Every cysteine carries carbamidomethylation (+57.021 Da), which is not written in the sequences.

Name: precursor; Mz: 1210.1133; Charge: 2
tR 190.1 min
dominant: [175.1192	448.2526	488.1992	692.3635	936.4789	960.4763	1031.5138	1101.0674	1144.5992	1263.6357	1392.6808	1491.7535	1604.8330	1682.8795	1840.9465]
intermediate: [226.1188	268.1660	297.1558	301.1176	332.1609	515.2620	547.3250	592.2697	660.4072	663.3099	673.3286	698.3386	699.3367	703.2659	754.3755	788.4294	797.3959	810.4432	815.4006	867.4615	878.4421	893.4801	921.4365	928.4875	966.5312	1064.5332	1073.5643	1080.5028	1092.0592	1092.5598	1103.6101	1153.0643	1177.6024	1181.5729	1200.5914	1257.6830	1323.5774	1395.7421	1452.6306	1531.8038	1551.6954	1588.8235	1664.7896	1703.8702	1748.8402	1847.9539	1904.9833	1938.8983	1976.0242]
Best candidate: FAPQAGGSVLVECGDTAVLVTATR
Reliability: probable
Molecular formula: C104H171N29O35S; Monoisotopic mass: 2418.2213 Da; Precursor mass error: -3.8 ppm; Matched intensity: 39%; Backbone bonds with an ion: 13 of 23; Precursor neutral mass: 2418.212 Da; Order taken from the database: F1-A2, P3-Q4, G7-V9, G14-V18, T21-T23
Identified fragments:
175.12 y1
297.16 int APQ
448.25 y4
515.26 b5
547.33 y5
660.41 y6
698.34 b8-H2O
797.40 b9-H2O
815.40 b9
928.49 b10
1092.06 y22-H2O++
1092.56 y22-NH3++
1101.07 y22++
1103.61 y11
1263.64 y12
1392.68 y13
1491.75 y14
1604.83 y15
1847.95 y18
1904.98 y19
1976.02 y20

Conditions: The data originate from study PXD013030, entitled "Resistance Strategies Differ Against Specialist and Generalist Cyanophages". Experimental condition: organism: Synechococcus; treatment: cyanophage infection. Proteolysis: trypsin. Instrument and fragmentation method: Q Exactive, HCD.